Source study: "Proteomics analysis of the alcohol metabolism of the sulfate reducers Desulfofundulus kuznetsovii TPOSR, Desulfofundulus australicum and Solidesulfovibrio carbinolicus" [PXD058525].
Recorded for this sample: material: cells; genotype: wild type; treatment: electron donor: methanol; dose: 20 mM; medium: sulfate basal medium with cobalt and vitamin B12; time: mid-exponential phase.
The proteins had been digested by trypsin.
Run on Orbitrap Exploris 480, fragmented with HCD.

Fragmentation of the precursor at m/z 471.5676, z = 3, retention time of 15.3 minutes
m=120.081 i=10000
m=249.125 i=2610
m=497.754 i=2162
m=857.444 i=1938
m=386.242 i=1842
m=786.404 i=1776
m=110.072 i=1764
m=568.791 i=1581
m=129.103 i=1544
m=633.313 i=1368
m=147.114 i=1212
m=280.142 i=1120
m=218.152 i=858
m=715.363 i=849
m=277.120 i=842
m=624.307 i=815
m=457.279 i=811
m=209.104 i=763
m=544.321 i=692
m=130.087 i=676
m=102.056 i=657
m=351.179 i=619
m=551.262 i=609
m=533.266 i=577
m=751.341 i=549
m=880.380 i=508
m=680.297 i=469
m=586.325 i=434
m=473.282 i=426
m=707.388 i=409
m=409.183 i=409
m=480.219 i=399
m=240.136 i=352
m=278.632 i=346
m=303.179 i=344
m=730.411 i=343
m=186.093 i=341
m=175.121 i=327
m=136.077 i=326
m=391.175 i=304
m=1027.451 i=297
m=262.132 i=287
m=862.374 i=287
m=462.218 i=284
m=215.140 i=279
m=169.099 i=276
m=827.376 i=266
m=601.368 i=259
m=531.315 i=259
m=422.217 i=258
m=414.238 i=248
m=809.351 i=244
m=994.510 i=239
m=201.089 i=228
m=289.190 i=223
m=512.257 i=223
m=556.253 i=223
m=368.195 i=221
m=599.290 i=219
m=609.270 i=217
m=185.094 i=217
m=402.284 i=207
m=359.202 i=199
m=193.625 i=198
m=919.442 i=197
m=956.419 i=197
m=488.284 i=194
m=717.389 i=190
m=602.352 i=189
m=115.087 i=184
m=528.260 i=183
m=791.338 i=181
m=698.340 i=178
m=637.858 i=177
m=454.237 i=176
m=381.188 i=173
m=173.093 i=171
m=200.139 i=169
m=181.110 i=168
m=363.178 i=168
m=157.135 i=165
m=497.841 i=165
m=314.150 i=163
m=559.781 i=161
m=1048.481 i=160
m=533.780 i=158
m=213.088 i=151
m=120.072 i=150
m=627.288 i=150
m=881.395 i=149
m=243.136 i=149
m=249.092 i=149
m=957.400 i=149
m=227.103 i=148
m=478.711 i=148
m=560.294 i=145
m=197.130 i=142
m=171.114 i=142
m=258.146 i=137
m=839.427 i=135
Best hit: FEAAHAAEEAPAAK (prob. 99%)
PTMs: none; Elemental formula: C62H93N17O21; Calculated monoisotopic mass: 1411.6732 Da; Mass error: +5.5 ppm; Matched intensity: 76%; Bonds covered: 13 of 13; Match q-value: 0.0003; Cleavage: one end was not made by the enzyme; Order not fixed by the main ion series: none
Fragment ions: 102.056 imm(E), 110.072 imm(H), 120.081 imm(F), 129.103 y1-H2O, 130.087 y1-NH3, 147.114 y1, 169.099 internal-AP, 173.093 internal-EA-CO, 181.110 internal-AH-CO, 193.625 y4^2+, 200.139 y2-H2O, 201.089 internal-EA, 209.104 internal-AH, 218.152 y2, 240.136 internal-APA, 249.125 a2, 277.120 b2, 278.632 b5^2+, 280.142 internal-AAH, 289.190 y3, 314.150 b6^2+, 351.179 internal-AAHA, 386.242 y4, 409.183 internal-EAAH, 457.279 y5, 478.711 b9^2+, 497.754 y10^2+, 528.260 a5, 533.266 y11^2+, 556.253 b5, 559.781 y12-H2O^2+, 568.791 y12^2+, 586.325 y6, 609.270 b6-H2O, 624.307 y13-H2O^2+, 627.288 b6, 633.313 y13^2+, 698.340 y7-NH3, 715.363 y7, 786.404 y8, 809.351 b8-H2O, 827.376 b8, 839.427 y9-H2O, 857.444 y9, 956.419 b9, 994.510 y10, 1027.451 b10